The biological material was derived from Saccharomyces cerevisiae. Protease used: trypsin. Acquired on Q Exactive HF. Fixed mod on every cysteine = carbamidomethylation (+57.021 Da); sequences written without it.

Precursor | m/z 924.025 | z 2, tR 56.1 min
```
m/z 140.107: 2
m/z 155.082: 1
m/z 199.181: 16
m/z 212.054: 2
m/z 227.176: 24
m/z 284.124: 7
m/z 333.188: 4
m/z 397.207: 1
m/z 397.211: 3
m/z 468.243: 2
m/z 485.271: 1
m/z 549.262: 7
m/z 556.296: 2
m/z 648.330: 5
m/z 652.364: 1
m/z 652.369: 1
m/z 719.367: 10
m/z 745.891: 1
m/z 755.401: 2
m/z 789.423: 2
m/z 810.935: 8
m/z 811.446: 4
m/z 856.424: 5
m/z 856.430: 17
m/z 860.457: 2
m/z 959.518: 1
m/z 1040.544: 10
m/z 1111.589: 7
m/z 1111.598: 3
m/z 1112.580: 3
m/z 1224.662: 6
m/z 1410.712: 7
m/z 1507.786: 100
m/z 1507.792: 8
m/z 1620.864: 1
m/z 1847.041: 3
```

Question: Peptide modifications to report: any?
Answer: Yes (propionylation on K9).

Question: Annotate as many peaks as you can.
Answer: 333.188 y3 +GTR | 549.262 y5 +SE | 648.330 y6 +V | 719.367 y7 +A | 856.424 y8 +H | 1040.544 y9 +K(+56.03) | 1111.589 y10 +A | 556.296 y10 2+ | 1224.662 y11 +L | 1507.786 y14 +PGE | 1620.864 y15 +L | 810.935 y15 2+ | 227.176 b2 +LI | 745.891 y14-NH3 2+ | 199.181 a2 | 1847.041 prec | 155.082 PG internal | 284.124 PGE internal | 397.207 LPGE internal | 468.243 PGELA internal | 652.364 PGELAK(+56.03) internal

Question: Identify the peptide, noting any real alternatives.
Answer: LILPGELAK(+56.03)HAVSEGTR
Certainty: fairly confident, 90%

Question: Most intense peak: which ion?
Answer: m/z 1507.786: y14, the last 14 residues (PGELAKHAVSEGTR), charge 1+.

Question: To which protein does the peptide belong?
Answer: Histone H2B.2 (HTB2, P02294), residues 104 to 120 (shared; other genes: 1).

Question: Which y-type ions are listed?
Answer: y3, y5, y6, y7, y8, y9, y10, y11, y14 and y15.